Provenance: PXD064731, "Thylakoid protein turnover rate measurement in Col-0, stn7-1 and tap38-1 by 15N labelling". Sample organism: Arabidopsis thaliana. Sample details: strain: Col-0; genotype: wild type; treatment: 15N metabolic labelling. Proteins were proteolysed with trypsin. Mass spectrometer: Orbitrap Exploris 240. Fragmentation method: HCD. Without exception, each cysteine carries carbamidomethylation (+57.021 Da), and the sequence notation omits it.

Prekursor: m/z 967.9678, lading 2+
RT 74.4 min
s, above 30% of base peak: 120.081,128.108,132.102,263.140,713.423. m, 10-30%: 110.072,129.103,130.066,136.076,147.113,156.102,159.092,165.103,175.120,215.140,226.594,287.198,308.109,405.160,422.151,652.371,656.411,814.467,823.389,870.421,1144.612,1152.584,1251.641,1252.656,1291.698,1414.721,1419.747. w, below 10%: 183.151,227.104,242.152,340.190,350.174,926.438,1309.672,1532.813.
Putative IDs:
1. FCNVYVDLDFVVSETK [90%]
Modified residues: only the fixed ones; Chemical formula: C88H131N19O28S; Explained intensity: 21%; Bonds covered: 6 of 15; Measured neutral mass: 1933.921 Da; Order not shown by the fragments: F1-C2, D7-T15
Peak annotations:
- 120.081: imm. F
- 129.103: y1-H2O
- 136.076: imm. Y
- 147.113: y1
- 308.109: b2
- 422.151: b3
- 1152.584: y10
- 1251.641: y11
- 1414.721: y12